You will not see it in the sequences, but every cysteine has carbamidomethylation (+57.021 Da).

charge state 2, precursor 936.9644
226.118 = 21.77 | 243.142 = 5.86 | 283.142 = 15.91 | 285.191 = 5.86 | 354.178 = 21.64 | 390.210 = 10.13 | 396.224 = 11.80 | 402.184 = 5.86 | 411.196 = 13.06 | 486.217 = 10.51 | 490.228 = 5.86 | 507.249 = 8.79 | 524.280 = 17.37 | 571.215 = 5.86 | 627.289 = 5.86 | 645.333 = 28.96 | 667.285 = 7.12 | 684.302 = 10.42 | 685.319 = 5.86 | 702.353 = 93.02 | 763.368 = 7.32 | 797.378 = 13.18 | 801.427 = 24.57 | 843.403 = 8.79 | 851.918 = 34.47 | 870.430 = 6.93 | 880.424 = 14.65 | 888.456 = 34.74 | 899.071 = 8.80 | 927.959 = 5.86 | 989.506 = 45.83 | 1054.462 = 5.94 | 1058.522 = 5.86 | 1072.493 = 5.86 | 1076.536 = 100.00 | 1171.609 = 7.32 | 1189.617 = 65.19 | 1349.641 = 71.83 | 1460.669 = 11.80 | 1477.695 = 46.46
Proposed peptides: {"IGPQQCISTSVGPSASQR": "99%"}
Mods: only the fixed ones
Molecular formula: C76H129N25O28S
Monoisotopic mass: 1871.9160 Da
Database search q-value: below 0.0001
Protein: RAB2B, member RAS onco family (RAB2B, A0A8D0RT92)
Protein positions: 187-204
Organism: Sus scrofa
Neutral mass: 1871.914 Da
Order not fixed by the main ion series: P3-Q4, P13-A15, S16-R18
Peak annotations: 226.12: int PQ; 283.14: int GPQ; 354.18: int PQQ; 390.21: y3; 396.22: b4; 411.20: int GPQQ; 507.25: b5-17; 524.28: b5; 627.29: int PQQCI; 645.33: y6; 667.29: b6-17; 684.30: b6; 685.32: y7-17; 702.35: y7; 801.43: y8; 843.40: y16-17(2+); 851.92: y16(2+); 870.43: y9-18; 880.42: y17(2+); 888.46: y9; 927.96: precursor-18(2+); 989.51: y10; 1058.52: y11-18; 1072.49: b10; 1076.54: y11; 1171.61: y12-18; 1189.62: y12; 1349.64: y13; 1460.67: y14-17; 1477.70: y14

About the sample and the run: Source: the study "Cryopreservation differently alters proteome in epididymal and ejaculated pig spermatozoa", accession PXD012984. The material is from Sus scrofa domesticus. Sample conditions: material: spermatozoa. The enzyme used for digestion was trypsin. Instrument | TripleTOF 5600.